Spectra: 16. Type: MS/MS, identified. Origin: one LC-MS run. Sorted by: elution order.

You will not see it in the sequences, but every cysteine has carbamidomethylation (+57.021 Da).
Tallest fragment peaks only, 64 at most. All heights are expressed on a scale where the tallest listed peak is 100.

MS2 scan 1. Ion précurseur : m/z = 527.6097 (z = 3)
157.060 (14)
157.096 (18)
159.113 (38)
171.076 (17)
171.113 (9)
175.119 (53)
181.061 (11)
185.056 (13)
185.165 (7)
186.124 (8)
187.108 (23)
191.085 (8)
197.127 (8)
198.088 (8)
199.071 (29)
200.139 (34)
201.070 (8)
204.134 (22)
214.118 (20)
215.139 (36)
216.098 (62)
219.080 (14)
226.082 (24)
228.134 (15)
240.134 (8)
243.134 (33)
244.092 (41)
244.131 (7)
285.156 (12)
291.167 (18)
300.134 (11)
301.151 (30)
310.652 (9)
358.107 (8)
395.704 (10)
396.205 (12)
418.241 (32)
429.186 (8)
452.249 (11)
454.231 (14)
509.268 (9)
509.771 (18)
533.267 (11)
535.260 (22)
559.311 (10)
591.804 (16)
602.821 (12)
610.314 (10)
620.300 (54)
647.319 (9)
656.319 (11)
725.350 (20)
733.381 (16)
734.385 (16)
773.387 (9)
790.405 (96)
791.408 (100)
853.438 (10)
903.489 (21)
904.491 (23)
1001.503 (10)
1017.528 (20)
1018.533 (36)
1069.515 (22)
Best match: GVIEISEKDGVYSGK 99%
Intensity explained: 17% | Backbone bonds with an ion: 10 of 14 | Protein: DUF2147 domain-containing protein (Rmet_3075, Q1LIS9)
Fragment ions: b(2) 157.096, y(2)-H2O 186.124, y(2)-NH3 187.108, y(2) 204.134, y(3) 291.167, y(4) 454.231, y(10)++ 535.260, y(11)++ 591.804, y(6) 610.314, y(12)-H2O++ 647.319, y(12)++ 656.319, y(7) 725.350, y(8) 853.438, y(10) 1069.515
Likely also present: NEMSVNIGISDKDR (3+), giving y(1) 175.119, b(2) 244.092, y(3) 418.241, y(4) 533.267, y(5) 620.300, y(6) 733.381, y(7) 790.405, y(8) 903.489, y(9) 1017.528

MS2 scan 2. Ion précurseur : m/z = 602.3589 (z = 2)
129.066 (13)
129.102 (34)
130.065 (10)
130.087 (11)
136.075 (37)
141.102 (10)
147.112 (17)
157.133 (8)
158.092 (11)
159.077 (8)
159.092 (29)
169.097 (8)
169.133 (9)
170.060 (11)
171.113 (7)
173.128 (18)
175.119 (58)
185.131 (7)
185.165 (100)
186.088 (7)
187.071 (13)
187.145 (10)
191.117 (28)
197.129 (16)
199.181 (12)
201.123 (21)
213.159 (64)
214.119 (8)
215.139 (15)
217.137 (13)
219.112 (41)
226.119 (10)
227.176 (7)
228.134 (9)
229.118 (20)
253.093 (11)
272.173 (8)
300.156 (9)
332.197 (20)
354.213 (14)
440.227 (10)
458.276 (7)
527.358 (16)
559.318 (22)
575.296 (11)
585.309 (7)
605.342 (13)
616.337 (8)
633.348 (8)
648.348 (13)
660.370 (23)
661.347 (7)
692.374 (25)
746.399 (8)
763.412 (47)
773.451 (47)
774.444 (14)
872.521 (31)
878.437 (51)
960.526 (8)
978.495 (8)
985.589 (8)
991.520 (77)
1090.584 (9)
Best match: AFIVLTPSVTR 99%
Intensity explained: 23% | Backbone bonds with an ion: 6 of 10 | Protein: Acyl-CoA synthetase (Rmet_1061, Q1LPH9)
Fragment ions: y(1)-NH3 158.092, y(1) 175.119, a(2) 191.117, b(2) 219.112, b(3) 332.197, y(5) 559.318, y(6) 660.370, y(7) 773.451, y(8) 872.521
Likely also present: IVLDASFSPVR (2+), giving b(2) 213.159, y(5) 605.342, y(6) 692.374, y(7) 763.412, y(8) 878.437, y(9) 991.520, y(10) 1090.584

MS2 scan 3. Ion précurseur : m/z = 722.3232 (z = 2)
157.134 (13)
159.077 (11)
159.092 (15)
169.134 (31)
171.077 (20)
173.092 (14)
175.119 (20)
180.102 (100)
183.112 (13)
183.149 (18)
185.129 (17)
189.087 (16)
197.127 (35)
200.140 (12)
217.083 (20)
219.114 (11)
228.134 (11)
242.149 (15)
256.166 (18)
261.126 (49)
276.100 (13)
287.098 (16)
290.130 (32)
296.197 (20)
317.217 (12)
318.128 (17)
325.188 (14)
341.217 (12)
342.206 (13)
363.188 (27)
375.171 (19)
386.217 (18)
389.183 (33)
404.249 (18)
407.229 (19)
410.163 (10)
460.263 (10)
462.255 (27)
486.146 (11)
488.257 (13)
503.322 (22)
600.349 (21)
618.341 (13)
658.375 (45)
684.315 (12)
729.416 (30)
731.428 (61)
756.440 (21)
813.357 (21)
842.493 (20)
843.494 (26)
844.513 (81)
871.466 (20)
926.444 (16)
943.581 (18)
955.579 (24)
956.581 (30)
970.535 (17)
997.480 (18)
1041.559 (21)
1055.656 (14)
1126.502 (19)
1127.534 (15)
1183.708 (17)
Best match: MWEAIETYMNR 90%
Intensity explained: 11% | Backbone bonds with an ion: 6 of 10 | Protein: aconitate hydratase (acnA1, Q1LN08)
Fragment ions: immonium W 159.092, y(1) 175.119, a(2) 290.130, b(2) 318.128, y(5) 684.315, y(6) 813.357, y(7) 926.444, y(8) 997.480
Likely also present: LM[+15.9949]QVLLAPVVSEK (2+), giving b(2) 261.126, y(3) 363.188, b(3) 389.183, y(4) 462.255, b(4) 488.257, y(6) 658.375, y(7) 729.416, y(9) 955.579

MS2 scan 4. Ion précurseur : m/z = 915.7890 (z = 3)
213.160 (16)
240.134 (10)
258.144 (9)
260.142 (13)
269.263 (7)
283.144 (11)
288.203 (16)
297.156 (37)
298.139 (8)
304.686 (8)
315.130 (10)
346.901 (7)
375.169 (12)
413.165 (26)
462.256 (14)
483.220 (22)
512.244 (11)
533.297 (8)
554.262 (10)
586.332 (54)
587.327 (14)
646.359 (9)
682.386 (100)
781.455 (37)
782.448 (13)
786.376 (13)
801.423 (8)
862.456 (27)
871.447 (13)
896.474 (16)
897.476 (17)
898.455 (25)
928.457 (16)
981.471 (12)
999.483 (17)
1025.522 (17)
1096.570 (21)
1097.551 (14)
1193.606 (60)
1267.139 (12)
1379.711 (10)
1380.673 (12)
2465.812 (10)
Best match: AAPAQGGLFDAPAQADAPAEDVPPAEIR 90%
Intensity explained: 55% | Backbone bonds with an ion: 10 of 27 | Protein: DNA polymerase I (polA, Q1LK25)
Fragment ions: b(3) 240.134, y(2) 288.203, int PAQ 297.156, int PAE 298.139, int QAD 315.130, int PAED 413.165, int PAQAD 483.220, y(6) 682.386, y(7) 781.455, y(8) 896.474, y(8) iso1 897.476, b(10) 928.457, b(11)-H2O 981.471, b(11) 999.483, y(9) 1025.522, y(10) 1096.570, y(11) 1193.606

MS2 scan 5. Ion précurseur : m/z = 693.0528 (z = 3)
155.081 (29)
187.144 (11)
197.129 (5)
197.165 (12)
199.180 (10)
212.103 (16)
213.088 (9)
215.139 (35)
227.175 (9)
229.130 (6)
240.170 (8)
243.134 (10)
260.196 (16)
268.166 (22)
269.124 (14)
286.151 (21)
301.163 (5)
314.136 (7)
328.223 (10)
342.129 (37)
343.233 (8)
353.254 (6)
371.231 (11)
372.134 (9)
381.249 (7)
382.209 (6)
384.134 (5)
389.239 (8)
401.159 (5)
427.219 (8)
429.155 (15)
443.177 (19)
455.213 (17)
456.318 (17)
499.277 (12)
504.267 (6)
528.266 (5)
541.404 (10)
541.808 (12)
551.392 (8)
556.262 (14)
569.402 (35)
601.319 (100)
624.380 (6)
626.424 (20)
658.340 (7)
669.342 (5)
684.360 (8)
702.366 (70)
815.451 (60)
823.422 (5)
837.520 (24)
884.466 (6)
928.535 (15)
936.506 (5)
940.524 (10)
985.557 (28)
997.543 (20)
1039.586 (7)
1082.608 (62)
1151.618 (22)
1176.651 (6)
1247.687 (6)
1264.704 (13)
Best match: ELLTPYLAHVSQTPGVPVR 90%
Intensity explained: 9% | Backbone bonds with an ion: 6 of 18 | Protein: DNA polymerase III subunit alpha (dnaE, Q1LQD6)
Fragment ions: a(2) 215.139, b(2) 243.134, a(3) 328.223, y(6) 624.380, y(9) 940.524, y(10) 1039.586, y(11) 1176.651, y(12) 1247.687

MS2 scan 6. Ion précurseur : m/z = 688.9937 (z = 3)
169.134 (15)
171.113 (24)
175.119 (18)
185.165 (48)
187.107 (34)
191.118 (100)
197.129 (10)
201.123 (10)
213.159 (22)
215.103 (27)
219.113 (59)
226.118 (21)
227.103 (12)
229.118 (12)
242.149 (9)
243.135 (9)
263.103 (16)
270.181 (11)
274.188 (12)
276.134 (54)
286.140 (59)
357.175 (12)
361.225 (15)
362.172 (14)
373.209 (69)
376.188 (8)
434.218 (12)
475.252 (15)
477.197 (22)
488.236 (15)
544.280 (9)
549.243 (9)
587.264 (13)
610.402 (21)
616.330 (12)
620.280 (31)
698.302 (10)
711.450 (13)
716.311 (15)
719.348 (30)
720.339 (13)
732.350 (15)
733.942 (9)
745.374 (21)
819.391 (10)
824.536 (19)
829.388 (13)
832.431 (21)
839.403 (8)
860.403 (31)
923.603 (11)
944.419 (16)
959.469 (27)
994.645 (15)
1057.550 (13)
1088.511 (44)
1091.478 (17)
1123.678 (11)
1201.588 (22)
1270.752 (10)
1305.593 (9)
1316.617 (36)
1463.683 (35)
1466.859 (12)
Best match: GAFGACLMAEPQLVADCVR 90%
Intensity explained: 15% | Backbone bonds with an ion: 9 of 18 | Protein: tRNA-dihydrouridine(20/20a) synthase (dus, Q1LLV8)
Fragment ions: y(1) 175.119, y(2) 274.188, b(3) 276.134, y(3) 434.218, y(4) 549.243, y(5) 620.280, y(6) 719.348, y(7) 832.431, y(9) 1057.550
Likely also present: FAGIDVFDIEVDEKDPEK (3+), giving b(2) 219.113, y(3) 373.209, y(4) 488.236, y(5) 616.330, y(6) 745.374, y(7) 860.403, y(8) 959.469, y(9) 1088.511, y(10) 1201.588, y(11) 1316.617, y(12) 1463.683

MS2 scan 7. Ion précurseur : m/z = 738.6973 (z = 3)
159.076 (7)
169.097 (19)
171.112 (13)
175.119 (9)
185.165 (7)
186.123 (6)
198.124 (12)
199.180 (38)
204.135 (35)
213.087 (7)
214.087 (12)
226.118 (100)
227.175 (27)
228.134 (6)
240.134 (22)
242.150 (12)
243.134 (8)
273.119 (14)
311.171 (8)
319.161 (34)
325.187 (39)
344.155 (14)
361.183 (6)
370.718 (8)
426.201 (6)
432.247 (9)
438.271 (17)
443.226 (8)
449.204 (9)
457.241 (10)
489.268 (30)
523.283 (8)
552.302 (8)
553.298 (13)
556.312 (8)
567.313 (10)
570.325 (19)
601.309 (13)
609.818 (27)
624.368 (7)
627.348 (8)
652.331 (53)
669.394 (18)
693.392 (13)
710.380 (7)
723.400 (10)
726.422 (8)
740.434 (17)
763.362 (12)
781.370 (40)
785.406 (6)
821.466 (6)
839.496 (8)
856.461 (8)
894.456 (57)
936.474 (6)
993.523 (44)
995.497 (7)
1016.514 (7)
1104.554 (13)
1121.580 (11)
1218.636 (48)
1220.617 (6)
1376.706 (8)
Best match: LQVDTLDLNCDAYGITQFK 90%
Intensity explained: 5% | Backbone bonds with an ion: 5 of 18 | Protein: 3-isopropylmalate dehydratase large subunit (leuC, Q1LKH4)
Fragment ions: b(2) 242.150, y(4) 523.283, y(6) 693.392, b(7) 785.406, y(7) 856.461, b(9)-NH3 995.497
Likely also present: LLASNAVAVSAPQVIEYGIDGK (3+), giving y(2) 204.135, b(2) 227.175, y(3) 319.161, y(4) 432.247, y(5) 489.268, b(6) 570.325, y(6) 652.331, b(7) 669.394, b(8) 740.434, y(7) 781.370, b(9) 839.496, y(8) 894.456, y(9) 993.523, y(10) 1121.580, y(11) 1218.636, y(13) 1376.706

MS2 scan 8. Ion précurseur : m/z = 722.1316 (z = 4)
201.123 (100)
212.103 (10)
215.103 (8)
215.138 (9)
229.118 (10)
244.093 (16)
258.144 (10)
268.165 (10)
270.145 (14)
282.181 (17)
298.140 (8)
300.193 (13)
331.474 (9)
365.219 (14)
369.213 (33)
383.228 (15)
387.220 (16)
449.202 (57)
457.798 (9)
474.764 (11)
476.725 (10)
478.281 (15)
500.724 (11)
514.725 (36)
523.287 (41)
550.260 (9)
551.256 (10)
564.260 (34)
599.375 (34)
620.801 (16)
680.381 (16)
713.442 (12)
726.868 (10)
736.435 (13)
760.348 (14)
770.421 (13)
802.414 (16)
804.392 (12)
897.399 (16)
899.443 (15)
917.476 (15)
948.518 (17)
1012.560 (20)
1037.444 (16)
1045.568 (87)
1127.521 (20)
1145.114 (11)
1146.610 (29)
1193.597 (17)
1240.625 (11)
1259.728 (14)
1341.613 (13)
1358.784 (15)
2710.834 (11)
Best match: SLVSLPGYQWQHMVITPPDHPLLEK 90%
Intensity explained: 47% | Backbone bonds with an ion: 10 of 24 | Protein: DNA-binding protein transcriptional dual regulator, O-acetyl-L-serine-binding protein (cysB, Q1LJI5)
Fragment ions: b(2) 201.123, int IT 215.138, y(2)-H2O 258.144, int LPG 268.165, b(3)-H2O 282.181, b(3) 300.193, b(4)-H2O 369.213, b(4) 387.220, y(8)++ 474.764, y(9)++ 523.287, y(5) 599.375, y(6) 736.435, y(8) 948.518, y(9) 1045.568, y(10) 1146.610, y(20)++ 1193.597, b(22)-NH3++ 1240.625, y(12) 1358.784

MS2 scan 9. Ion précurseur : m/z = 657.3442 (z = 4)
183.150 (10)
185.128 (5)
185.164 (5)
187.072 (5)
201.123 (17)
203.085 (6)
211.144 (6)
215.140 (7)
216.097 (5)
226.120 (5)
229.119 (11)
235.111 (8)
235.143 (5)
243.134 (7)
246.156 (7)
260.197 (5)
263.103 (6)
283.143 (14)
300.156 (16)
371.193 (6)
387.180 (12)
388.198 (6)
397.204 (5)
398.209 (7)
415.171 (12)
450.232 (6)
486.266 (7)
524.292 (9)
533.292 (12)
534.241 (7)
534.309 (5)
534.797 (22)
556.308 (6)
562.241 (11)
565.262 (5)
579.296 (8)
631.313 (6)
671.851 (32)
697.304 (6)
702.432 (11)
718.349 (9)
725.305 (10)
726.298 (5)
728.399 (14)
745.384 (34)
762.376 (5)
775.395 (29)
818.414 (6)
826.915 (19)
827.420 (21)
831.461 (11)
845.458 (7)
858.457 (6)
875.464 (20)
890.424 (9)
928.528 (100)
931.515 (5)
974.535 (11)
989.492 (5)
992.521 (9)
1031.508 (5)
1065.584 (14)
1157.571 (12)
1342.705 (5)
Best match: LKSQGVDFVYFGGYHPEMGLLLR 90%
Intensity explained: 47% | Backbone bonds with an ion: 9 of 22 | Protein: Leucine/isoleucine/valine transporter subunit, periplasmic-binding component of ABC superfamily (livK1, Q1LKG9)
Fragment ions: int SQ 216.097, int DF 263.103, int GGYH 415.171, y(9)-H2O++ 524.292, y(9)++ 533.292, y(12)++ 671.851, y(6) 702.432, b(7) 728.399, y(13)++ 745.384, y(14)-NH3++ 818.414, y(14)++ 826.915, y(14)++ iso1 827.420, y(7) 831.461, b(8) 875.464, y(8) 928.528, b(9) 974.535, y(9) 1065.584, y(12) 1342.705

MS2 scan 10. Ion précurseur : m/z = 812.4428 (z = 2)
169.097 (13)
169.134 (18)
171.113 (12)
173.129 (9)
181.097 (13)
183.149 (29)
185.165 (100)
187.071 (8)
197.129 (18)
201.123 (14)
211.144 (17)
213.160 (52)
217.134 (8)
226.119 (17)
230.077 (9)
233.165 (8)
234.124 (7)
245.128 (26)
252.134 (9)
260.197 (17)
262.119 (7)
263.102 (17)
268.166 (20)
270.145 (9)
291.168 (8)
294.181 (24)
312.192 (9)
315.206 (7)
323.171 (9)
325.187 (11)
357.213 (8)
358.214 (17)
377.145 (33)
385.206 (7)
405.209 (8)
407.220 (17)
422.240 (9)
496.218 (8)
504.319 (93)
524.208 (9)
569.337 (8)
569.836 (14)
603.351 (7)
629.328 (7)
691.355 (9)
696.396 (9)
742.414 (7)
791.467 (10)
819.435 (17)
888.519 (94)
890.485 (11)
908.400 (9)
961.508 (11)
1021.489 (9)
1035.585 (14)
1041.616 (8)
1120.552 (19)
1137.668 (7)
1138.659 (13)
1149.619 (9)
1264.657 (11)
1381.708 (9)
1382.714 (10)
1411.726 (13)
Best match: VIFDNFPSSLPFIK 99%
Intensity explained: 57% | Backbone bonds with an ion: 7 of 13 | Protein: Extra-cytoplasmic solute receptor (Bug) (bug, Q1LEX3)
Fragment ions: int SL-CO 173.129, int LP-CO 183.149, a(2) 185.165, int SL 201.123, int LP 211.144, b(2) 213.160, int FP-CO 217.134, int DN 230.077, int NF-CO 234.124, int FP 245.128, y(2) 260.197, int NF 262.119, int FD 263.102, int LPF 358.214, int FDN 377.145, int PSSL 385.206, y(4) 504.319, int PSSLPF 629.328, y(7) 791.467, y(8) 888.519, y(9) 1035.585, y(11) 1264.657, y(12) 1411.726

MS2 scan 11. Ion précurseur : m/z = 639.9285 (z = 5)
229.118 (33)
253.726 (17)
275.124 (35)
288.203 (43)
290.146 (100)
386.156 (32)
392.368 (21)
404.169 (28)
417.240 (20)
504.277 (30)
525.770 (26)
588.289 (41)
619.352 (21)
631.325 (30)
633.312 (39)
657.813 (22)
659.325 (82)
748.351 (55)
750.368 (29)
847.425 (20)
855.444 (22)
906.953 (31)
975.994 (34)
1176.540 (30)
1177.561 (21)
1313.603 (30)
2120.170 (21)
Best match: HHELAAVVEFIHTATLLHDDVVDESELR 90%
Intensity explained: 60% | Backbone bonds with an ion: 13 of 27 | Protein: Octaprenyl diphosphate synthase (ispB, Q1LIP7)
Fragment ions: int VE 229.118, b(2) 275.124, y(2) 288.203, b(3)-H2O 386.156, b(3) 404.169, y(3) 417.240, y(4) 504.277, b(5) 588.289, y(5) 633.312, b(6) 659.325, y(6) 748.351, y(7) 847.425, y(16)++ 906.953, y(10) 1176.540, y(11) 1313.603

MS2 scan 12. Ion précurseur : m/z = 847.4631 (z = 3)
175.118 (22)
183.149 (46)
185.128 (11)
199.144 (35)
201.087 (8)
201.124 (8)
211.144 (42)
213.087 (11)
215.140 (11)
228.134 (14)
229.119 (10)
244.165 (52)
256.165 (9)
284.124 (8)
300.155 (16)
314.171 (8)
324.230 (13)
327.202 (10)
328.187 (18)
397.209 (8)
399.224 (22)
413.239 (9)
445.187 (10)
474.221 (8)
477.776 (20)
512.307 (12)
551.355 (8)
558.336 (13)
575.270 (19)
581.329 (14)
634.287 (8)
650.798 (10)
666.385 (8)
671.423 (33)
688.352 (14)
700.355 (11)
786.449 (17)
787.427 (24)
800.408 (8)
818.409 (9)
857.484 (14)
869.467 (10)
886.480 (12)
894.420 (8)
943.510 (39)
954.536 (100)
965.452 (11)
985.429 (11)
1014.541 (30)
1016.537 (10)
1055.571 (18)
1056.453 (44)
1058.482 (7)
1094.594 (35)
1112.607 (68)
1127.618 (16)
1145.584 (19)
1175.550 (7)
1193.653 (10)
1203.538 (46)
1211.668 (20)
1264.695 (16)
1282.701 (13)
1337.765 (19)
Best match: VVEALTAQGFEIAVGTPADLGNLVR 99%
Intensity explained: 53% | Backbone bonds with an ion: 17 of 24 | Protein: Extra-cytoplasmic Solute Receptor (bug, Q1LJB2)
Fragment ions: y(1) 175.118, int AL 185.128, b(2) 199.144, int EA 201.087, int VE-CO 201.124, int LT 215.140, int NL 228.134, int VE 229.119, int PAD 284.124, int VEA 300.155, int EAL 314.171, int NLV 327.202, b(3) 328.187, int PADL 397.209, b(4) 399.224, int VEAL 413.239, y(9)++ 477.776, b(5) 512.307, y(5) 558.336, b(7)-H2O 666.385, y(6) 671.423, y(7) 786.449, y(8) 857.484, b(9) 869.467, y(9) 954.536, b(10) 1016.537, y(10) 1055.571, y(11)-H2O 1094.594, y(11) 1112.607, b(11) 1145.584, y(12)-H2O 1193.653, y(12) 1211.668, y(13)-H2O 1264.695, y(13) 1282.701

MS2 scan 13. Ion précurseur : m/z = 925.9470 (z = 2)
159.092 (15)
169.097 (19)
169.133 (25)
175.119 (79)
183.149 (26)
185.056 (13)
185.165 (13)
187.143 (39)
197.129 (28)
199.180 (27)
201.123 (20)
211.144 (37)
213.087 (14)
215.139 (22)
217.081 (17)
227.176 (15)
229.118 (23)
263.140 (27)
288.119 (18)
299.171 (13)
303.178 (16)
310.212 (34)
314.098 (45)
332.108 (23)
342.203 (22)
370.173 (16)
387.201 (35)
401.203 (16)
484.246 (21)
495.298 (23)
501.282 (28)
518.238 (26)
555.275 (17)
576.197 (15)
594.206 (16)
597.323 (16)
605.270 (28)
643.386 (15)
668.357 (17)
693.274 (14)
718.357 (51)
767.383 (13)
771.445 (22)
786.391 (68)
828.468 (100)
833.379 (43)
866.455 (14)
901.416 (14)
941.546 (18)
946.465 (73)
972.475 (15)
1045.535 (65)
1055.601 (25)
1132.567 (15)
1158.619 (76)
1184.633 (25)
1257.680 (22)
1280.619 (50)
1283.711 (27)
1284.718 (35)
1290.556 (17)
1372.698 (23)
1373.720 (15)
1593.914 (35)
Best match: DSEFDVLVLDISMPDR 99%
Intensity explained: 38% | Backbone bonds with an ion: 12 of 15 | Protein: Response regulator, NarL-family (Rmet_0090, Q1LSA0)
Fragment ions: y(1) 175.119, b(2)-H2O 185.056, b(3)-H2O 314.098, b(3) 332.108, int LDI 342.203, y(3)-NH3 370.173, y(3) 387.201, y(4) 518.238, b(5)-H2O 576.197, b(5) 594.206, y(5) 605.270, b(6) 693.274, y(6) 718.357, y(7) 833.379, y(8) 946.465, y(9) 1045.535, y(10) 1158.619, y(11) 1257.680, y(12) 1372.698
Likely also present: TISAELAPVLGQPLVVENIGGAGGIIGAR (3+), giving b(2) 215.139, y(3) 303.178, y(7) 643.386, y(9) 771.445, y(10) 828.468, y(11) 941.546, y(12) 1055.601, y(13) 1184.633, y(14) 1283.711

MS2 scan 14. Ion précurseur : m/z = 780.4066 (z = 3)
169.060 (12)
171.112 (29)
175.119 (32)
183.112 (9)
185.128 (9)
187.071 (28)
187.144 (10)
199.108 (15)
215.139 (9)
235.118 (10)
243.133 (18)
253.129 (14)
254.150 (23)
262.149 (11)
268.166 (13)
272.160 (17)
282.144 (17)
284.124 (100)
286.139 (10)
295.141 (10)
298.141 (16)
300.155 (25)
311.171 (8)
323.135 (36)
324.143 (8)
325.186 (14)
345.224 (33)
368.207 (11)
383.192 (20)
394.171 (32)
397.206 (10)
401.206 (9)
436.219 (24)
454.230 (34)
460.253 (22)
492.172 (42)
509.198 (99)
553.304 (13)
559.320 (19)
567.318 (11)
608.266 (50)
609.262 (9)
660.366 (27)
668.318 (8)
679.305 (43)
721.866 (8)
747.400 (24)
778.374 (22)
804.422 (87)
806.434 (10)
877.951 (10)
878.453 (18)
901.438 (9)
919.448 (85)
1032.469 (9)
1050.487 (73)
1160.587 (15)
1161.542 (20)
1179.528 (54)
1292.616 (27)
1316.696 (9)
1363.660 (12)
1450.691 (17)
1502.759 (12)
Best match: EGLATLPTPEAVHELLTQWHP 90%
Intensity explained: 15% | Backbone bonds with an ion: 7 of 20 | Protein: PTS IIA-like nitrogen-regulatory protein (ptsN, Q1LRP0)
Fragment ions: b(2)-H2O 169.060, b(2) 187.071, y(2)-H2O 235.118, y(2) 253.129, a(3) 272.160, b(3)-H2O 282.144, b(3) 300.155, b(5)-H2O 454.230, b(6)-H2O 567.318, y(5) 668.318, y(12)-NH3++ 721.866, y(15)++ 877.951, y(15)++ iso1 878.453, y(9) 1160.587, b(13) 1316.696

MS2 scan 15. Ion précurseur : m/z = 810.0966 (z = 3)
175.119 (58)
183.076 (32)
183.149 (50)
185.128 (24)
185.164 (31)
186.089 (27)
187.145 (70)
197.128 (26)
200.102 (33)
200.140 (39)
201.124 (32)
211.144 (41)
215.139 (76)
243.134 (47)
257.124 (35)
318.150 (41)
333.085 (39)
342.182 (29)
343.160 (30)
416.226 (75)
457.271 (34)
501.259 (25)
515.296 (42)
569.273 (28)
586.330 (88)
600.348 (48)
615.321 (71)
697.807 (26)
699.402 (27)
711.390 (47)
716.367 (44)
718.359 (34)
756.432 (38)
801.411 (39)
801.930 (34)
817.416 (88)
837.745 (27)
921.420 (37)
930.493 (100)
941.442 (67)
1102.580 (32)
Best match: TLIELVDVAGCDLVLTTGGTGPAR 90%
Intensity explained: 38% | Backbone bonds with an ion: 8 of 23 | Protein: Molybdopterin adenylyltransferase (mogA, Q1LK77)
Fragment ions: y(1) 175.119, a(2) 187.145, b(2)-H2O 197.128, b(2) 215.139, int GCD 333.085, int DVAG 343.160, b(4) 457.271, y(11)++ 515.296, y(7) 615.321, y(8) 716.367, y(9) 817.416, y(10) 930.493

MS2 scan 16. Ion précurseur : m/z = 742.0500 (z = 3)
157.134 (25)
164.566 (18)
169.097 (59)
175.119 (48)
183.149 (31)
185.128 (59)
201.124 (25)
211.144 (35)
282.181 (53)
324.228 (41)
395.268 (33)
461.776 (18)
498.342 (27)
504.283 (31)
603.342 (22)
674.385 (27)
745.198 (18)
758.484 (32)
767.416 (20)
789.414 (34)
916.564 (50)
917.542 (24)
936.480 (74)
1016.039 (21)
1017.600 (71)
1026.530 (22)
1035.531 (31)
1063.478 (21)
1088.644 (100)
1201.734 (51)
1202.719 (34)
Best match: LAVPDMASLQYVFDAVSEIR 90%
Intensity explained: 32% | Backbone bonds with an ion: 9 of 19 | Protein: Uroporphyrinogen decarboxylase (hemE, Q1LHL3)
Fragment ions: a(2) 157.134, y(1) 175.119, b(2) 185.128, y(4) 504.283, y(5) 603.342, y(6) 674.385, y(7) 789.414, y(8) 936.480, b(10) 1026.530, y(9) 1035.531

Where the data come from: The sample was prepared from Cupriavidus metallidurans CH34. Sample details: medium: Tris-buffered mineral salt medium with sodium gluconate. Proteins were subjected to digestion with trypsin. The peptide ions were fragmented by HCD; the mass spectrometer was Orbitrap Exploris 480.